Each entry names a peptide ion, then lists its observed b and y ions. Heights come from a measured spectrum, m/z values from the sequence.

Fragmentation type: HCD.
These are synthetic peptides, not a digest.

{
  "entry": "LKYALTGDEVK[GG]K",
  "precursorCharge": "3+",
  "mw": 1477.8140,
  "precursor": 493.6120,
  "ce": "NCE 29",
  "mass": [147.1128, 242.1863, 345.7129, 366.6980, 374.2236, 389.2507, 395.2087, 405.2496, 431.7371, 445.7325, 476.2867, 488.3191, 502.2746, 589.3708, 617.3617, 683.3723, 690.4185, 732.3887, 747.4399, 789.4101, 862.4669, 890.4578, 991.5095, 1003.5419],
  "ab": [210, 330, 100, 200, 60, 770, 70, 120, 90, 180, 310, 580, 60, 360, 420, 220, 90, 630, 60, 1000, 160, 500, 110, 150],
  "label": ["y(1)+", "b(2)+", "b(6)++", "y(5)++", "b(7)++", "y(2)+", "y(6)++", "b(3)+", "b(8)++", "y(7)++", "b(4)+", "y(3)+", "y(8)++", "b(5)+", "y(4)+", "y(11)++", "b(6)+", "y(5)+", "b(7)+", "y(6)+", "b(8)+", "y(7)+", "b(9)+", "y(8)+"]
}

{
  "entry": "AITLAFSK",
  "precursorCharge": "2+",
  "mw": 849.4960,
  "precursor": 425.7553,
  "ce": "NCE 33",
  "mass": [147.1128, 185.1284, 234.1448, 283.1708, 286.1761, 381.2133, 452.2504, 565.3344, 666.3821, 779.4662],
  "ab": [310, 360, 630, 40, 580, 550, 650, 270, 1000, 20],
  "label": ["y(1)+", "b(2)+", "y(2)+", "y(5)++", "b(3)+", "y(3)+", "y(4)+", "y(5)+", "y(6)+", "y(7)+"]
}

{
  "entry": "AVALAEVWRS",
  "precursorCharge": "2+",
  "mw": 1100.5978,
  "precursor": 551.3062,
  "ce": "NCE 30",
  "mass": [106.0499, 171.1128, 242.1499, 262.1510, 355.2340, 374.1928, 426.2711, 430.7349, 448.2303, 466.2534, 547.2987, 555.3137, 676.3413, 747.3784, 860.4625, 931.4996],
  "ab": [20, 640, 720, 60, 100, 10, 40, 30, 190, 10, 230, 30, 470, 1000, 380, 820],
  "label": ["y(1)+", "b(2)+", "b(3)+", "y(2)+", "b(4)+", "y(6)++", "b(5)+", "y(7)++", "y(3)+", "y(8)++", "y(4)+", "b(6)+", "y(5)+", "y(6)+", "y(7)+", "y(8)+"]
}